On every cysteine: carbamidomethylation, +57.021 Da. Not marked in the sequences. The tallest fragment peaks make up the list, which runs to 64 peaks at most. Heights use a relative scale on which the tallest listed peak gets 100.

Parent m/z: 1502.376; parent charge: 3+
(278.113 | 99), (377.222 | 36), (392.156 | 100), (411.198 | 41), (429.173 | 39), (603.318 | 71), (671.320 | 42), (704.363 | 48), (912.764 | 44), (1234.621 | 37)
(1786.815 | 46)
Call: YNNVM[Oxidation]PAQNLSDDEIANVLTYIYNSWGNNKTEITPEMVK
Estimated probability: 60%
Peak labels:
| m/z | ion |
|---|---|
| 278.113 | b2 |
| 377.222 | y3 |
| 392.156 | b3 |
| 411.198 | int PAQN |
| 603.318 | y5 |
| 704.363 | y6 |

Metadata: The sample was obtained from Flavobacterium johnsoniae UW101. Experimental condition: strain: UW101; extract: SDS-PAGE gel bands, trypsin digest. enzyme=trypsin. Instrument = Orbitrap Fusion Lumos.